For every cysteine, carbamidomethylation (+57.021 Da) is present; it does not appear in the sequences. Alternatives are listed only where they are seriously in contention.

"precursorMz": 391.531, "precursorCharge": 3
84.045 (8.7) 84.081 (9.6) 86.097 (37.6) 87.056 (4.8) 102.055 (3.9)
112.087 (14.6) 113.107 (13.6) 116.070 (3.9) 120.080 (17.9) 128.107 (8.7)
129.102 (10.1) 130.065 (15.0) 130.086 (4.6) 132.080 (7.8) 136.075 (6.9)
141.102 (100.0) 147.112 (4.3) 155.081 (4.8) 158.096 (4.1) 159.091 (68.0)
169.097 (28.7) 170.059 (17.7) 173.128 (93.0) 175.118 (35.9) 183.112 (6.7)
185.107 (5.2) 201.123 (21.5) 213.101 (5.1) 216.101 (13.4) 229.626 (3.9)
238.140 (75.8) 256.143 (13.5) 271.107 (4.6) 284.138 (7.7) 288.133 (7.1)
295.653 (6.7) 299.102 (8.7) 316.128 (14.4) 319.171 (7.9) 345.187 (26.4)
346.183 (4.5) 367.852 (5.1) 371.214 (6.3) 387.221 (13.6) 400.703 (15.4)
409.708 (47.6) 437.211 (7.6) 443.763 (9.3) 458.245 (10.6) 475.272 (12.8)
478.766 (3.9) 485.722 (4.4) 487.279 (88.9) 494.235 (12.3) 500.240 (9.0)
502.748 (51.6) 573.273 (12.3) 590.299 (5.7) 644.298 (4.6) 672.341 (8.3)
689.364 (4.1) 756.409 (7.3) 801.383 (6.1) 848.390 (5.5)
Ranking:
- [+26.0157]-AAWEVDSGRR (0.85)
Mods: an acetaldehyde adduct on the N-terminus; Calculated monoisotopic mass: 1171.5734 Da
Labelled peaks: 175.118 (y1), 475.272 (y4), 238.140 (y4²⁺), 590.299 (y5), 295.653 (y5²⁺), 689.364 (y6), 345.187 (y6²⁺), 409.708 (y7²⁺), 502.748 (y8²⁺), 169.097 (b2), 371.214 (y3-NH3), 458.245 (y4-NH3), 229.626 (y4-NH3²⁺), 573.273 (y5-NH3), 672.341 (y6-NH3), 801.383 (y7-NH3), 400.703 (y7-H2O²⁺), 494.235 (y8-NH3²⁺), 141.102 (a2), 288.133 (internal-WE-CO), 316.128 (internal-WE), 84.045 (Imm-E-H2O), 102.055 (Imm-E), 112.087 (Imm-R-NH3), 159.091 (Imm-W)

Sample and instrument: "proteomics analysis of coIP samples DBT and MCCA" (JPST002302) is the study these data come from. The biological source of the sample is Mus musculus. The sample: genotype: wild type; treatment: anti-MCCA antibody pull-down. The enzyme used for digestion was trypsin. Precursors were fragmented using HCD; instrument: Q Exactive.